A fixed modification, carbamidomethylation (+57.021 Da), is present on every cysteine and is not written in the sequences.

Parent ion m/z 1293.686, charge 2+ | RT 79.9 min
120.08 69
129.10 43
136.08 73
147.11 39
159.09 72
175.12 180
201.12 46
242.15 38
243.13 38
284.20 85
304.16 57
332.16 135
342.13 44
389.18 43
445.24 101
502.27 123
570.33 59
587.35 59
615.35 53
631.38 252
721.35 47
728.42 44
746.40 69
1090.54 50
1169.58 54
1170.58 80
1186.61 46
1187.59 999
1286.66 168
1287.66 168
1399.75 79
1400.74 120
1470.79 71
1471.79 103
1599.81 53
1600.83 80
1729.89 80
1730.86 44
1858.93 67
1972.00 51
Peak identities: none made
Possible sequences: no reliable match

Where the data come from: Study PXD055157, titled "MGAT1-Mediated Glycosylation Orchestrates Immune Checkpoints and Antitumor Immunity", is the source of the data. The sample was obtained from Homo sapiens. Recorded for this sample: strain: MDA-MB-468; material: cell lysate; extract: anti-Flag immunopurification, on-bead digest. Protease: trypsin. Which instrument and fragmentation? Q Exactive Plus and HCD.